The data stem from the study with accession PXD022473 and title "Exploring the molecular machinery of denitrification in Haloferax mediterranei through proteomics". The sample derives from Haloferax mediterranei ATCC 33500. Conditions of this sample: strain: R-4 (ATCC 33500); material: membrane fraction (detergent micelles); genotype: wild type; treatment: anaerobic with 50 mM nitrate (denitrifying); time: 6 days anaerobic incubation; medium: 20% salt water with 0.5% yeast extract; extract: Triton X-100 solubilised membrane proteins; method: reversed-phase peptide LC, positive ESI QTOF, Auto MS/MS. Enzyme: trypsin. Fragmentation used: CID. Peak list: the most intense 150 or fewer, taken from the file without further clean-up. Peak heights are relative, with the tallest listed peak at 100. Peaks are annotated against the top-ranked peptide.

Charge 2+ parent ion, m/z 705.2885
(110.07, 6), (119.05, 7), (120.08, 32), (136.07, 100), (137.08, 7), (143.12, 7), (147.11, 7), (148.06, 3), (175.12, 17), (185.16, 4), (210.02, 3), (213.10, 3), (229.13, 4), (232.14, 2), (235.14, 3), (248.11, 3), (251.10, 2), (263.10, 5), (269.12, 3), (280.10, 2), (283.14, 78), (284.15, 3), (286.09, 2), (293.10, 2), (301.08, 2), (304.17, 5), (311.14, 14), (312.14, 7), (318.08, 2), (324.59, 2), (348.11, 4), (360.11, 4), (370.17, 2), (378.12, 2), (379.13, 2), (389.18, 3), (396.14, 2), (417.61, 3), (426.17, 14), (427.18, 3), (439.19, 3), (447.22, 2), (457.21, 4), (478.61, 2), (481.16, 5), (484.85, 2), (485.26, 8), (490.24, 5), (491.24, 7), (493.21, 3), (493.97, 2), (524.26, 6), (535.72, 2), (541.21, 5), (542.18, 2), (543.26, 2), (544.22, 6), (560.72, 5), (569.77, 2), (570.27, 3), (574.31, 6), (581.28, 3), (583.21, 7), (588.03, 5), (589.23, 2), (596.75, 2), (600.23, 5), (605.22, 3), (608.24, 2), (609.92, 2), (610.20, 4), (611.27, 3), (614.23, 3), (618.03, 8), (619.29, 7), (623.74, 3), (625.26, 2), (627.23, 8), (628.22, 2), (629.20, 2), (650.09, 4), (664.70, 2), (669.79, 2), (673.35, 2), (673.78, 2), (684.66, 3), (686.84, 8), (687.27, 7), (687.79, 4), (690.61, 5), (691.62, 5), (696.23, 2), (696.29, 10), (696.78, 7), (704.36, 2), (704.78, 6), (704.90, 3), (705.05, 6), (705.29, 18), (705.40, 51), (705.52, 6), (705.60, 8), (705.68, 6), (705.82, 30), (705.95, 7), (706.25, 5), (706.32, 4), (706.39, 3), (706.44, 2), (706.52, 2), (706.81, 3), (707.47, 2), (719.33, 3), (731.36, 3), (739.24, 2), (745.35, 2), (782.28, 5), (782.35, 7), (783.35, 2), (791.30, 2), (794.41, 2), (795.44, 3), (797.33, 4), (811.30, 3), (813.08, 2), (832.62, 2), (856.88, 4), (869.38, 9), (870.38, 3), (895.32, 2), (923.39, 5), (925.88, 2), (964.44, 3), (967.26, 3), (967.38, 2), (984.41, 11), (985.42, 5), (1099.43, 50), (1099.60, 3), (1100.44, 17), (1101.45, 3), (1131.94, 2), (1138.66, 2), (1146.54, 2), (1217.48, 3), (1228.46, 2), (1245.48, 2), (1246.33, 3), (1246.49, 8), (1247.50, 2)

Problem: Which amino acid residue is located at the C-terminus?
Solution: That is arginine (R).

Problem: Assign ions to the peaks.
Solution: Imm-Y (136.07); a2 (283.14); y8 (1099.43); Imm-F (120.08); p++ (705.29); y1 (175.12); b2 (311.14); b3 (426.17); y7 (984.41); p-H2O++ (696.29); y6 (869.38); y9 (1246.49); y4 (619.29); Imm-Y M+1 (137.08); y5 (782.35); p-NH3++ (696.78); y8-H2O++ (541.21); internal FD (263.10); y7 M+1 (985.42); internal DDSY (481.16); y3 (490.24); y2 (304.17); y6 M+1 (870.38); a2 M+1 (284.15); y5 M+1 (783.35); y7-NH3 (967.38); internal YEWE (608.24); b6 (791.30); y9 M+1 (1247.50)

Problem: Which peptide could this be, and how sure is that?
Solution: YFDDSYEWER (prob. 99%)

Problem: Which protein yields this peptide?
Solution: 2-ketoglutarate ferredoxin oxidoreductase subunit beta (porB, I3R4C0), residues 293 to 302.

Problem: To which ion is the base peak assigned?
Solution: The peak at m/z 136.07 comes from Imm-Y, that is, the immonium ion of tyrosine.

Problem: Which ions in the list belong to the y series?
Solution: y1, y2, y3, y4, y5, y6, y7, y8 and y9.

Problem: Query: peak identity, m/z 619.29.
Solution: m/z 619.29 is labelled y4, which refers to the last 4 residues (EWER), charge 1+.